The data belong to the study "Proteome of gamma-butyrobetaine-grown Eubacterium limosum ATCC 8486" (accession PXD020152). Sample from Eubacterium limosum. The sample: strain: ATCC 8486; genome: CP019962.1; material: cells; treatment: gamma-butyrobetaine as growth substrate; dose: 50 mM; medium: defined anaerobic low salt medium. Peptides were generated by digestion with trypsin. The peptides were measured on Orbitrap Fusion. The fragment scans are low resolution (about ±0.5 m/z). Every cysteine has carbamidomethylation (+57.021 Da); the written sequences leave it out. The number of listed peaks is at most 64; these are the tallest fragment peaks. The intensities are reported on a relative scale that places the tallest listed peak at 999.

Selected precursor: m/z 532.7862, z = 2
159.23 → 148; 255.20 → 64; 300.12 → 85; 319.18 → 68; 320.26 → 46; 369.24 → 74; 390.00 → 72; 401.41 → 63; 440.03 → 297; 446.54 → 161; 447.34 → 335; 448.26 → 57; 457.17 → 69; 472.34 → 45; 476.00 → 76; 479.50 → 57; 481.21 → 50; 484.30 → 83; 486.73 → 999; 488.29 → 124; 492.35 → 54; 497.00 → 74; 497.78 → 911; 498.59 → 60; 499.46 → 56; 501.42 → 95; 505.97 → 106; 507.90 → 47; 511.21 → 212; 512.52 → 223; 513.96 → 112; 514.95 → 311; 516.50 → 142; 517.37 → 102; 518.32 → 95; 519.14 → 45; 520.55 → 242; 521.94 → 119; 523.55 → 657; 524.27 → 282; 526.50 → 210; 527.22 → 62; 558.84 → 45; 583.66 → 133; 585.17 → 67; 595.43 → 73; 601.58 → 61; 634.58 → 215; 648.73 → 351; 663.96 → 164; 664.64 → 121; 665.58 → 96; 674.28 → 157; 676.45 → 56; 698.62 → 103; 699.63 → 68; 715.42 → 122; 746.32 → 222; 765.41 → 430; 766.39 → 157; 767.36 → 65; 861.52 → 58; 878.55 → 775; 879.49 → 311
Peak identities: 878.55 -> y(8); 523.55 -> p-H2O 2+; 765.41 -> y(7); 879.49 -> y(8) iso1; 440.03 -> y(8) 2+; 746.32 -> b(7); 766.39 -> y(7) iso1; 159.23 -> a(2); 300.12 -> b(3); 484.30 -> b(5)-H2O; 319.18 -> y(3); 401.41 -> b(4)
Possible peptides:
  SVITTMIN(+0.98)GK - 0.95
Modifications: deamidation on N8 | Calculated mass: 1063.5583 Da | Precursor error: -0.5 ppm | Explained intensity: 30% | Backbone bonds with an ion: 4 of 9 | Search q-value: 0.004 | Observed mass: 1063.558 Da